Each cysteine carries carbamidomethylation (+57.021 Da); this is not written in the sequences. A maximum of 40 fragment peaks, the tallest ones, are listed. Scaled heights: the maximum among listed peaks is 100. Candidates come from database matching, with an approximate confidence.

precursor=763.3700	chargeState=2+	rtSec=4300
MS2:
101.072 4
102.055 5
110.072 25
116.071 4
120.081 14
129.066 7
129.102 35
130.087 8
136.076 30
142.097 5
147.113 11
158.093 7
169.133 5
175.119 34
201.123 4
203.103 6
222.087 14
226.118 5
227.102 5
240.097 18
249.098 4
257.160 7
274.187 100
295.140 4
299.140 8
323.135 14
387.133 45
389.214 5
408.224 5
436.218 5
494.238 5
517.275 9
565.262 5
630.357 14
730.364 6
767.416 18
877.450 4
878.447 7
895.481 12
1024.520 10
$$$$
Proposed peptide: QQ(+0.98)MLEQHLQDVR [low]; alternatively Q(+0.98)QMLEQHLQDVR [very low]; alternatively QQMLEQHLQDVR isolated at M+1 [very low]
Peaks accounted for under the best match:
274.187  y(2)
175.119  y(1)
110.072  immonium H
240.097  b(2)-H2O
767.416  y(6)
630.357  y(5)
895.481  y(7)
1024.520  y(8)
517.275  y(4)
158.093  y(1)-NH3
257.160  y(2)-NH3
878.447  y(7)-NH3
389.214  y(3)
102.055  immonium E
494.238  internal HLQD
101.072  a(1)

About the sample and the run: The sample originates from Homo sapiens. Experimental condition: material: primary fibroblasts; treatment: interleukin 1-beta; extract: cytoplasmic fraction; method: Q Exactive, data-dependent, label-free. The digest was prepared with trypsin. Fragmentation technique: HCD.